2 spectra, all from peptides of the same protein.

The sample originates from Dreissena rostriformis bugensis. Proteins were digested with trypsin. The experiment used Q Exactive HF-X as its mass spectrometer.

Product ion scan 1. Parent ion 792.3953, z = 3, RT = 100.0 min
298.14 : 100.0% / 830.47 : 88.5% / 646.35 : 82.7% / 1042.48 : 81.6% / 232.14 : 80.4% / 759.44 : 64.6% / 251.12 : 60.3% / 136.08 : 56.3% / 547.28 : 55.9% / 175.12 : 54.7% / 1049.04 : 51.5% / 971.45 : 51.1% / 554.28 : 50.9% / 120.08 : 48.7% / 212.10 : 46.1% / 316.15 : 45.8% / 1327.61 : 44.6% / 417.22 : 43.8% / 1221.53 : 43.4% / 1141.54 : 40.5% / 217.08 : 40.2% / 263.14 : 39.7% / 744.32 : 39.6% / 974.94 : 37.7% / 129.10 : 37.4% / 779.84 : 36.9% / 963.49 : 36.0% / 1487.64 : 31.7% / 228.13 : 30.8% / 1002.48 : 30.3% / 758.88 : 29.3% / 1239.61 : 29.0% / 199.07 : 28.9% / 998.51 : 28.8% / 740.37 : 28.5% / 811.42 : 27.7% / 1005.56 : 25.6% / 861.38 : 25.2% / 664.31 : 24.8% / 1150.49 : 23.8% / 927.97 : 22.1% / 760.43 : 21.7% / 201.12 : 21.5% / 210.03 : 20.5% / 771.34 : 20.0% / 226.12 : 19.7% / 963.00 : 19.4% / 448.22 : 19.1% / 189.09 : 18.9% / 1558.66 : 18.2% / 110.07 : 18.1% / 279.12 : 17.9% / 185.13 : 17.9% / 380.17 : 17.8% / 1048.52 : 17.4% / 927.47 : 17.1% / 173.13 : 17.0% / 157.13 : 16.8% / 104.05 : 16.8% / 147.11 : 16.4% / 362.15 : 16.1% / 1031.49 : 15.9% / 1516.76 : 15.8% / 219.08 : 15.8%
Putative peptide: MFTAANGDRADAPNIAIVVTDGR, 99%
Assignments:
104.05  M immonium
120.08  F immonium
175.12  y1
232.14  y2
251.12  a2
279.12  b2
298.14  int VTD-H2O
316.15  int VTD
362.15  b3-H2O
380.17  b3
448.22  y4
547.28  y5
646.35  y6
759.44  y7
830.47  y8
927.47  y18++
927.97  y18++ isotope
963.00  y19++
998.51  y20++
1049.04  y21++
1150.49  b11
1221.53  b12

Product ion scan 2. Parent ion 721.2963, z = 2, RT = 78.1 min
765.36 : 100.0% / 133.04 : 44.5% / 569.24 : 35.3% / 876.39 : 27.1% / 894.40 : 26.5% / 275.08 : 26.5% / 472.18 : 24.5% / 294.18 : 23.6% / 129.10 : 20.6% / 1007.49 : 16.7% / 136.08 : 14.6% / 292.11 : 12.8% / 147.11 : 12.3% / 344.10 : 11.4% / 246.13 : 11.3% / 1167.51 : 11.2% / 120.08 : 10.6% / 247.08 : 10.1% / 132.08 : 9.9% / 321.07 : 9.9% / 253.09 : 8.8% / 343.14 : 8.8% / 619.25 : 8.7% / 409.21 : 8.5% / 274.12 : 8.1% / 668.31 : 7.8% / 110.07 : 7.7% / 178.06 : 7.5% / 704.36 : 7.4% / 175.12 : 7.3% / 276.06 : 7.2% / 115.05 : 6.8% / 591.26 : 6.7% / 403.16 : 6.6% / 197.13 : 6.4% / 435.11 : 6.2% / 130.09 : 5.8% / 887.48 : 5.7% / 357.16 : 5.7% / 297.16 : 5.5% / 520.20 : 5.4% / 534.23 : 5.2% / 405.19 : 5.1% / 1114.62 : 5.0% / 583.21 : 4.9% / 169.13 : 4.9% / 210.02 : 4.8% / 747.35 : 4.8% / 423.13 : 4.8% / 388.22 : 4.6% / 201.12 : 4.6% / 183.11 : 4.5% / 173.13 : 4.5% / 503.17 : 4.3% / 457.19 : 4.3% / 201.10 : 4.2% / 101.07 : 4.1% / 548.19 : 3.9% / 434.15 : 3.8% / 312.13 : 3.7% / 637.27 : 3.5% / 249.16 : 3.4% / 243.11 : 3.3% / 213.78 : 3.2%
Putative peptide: GGC[+57.0215]C[+57.0215]LEPVC[+57.0215]DFK, 99%
Assignments:
115.05  b2
120.08  F immonium
129.10  y1-H2O
130.09  y1-NH3
133.04  C(cam) immonium
147.11  y1
169.13  int PV-CO
197.13  int PV
246.13  int C[+57.0215]L-CO
247.08  a3
274.12  int C[+57.0215]L
275.08  b3
276.06  int C[+57.0215]D
294.18  y2
321.07  int C[+57.0215]C[+57.0215]
357.16  int PVC[+57.0215]
403.16  int C[+57.0215]LE
409.21  y3
423.13  int C[+57.0215]DF
434.15  int C[+57.0215]C[+57.0215]L
435.11  b4
472.18  int PVC[+57.0215]D
520.20  a5
548.19  b5
569.24  y4
619.25  int PVC[+57.0215]DF
668.31  y5
747.35  y6-H2O
765.36  y6
876.39  y7-H2O
894.40  y7
1007.49  y8
1167.51  y9

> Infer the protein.
Uncharacterized protein (DPMN_176532, A0A9D4E9N2, Dreissena polymorpha).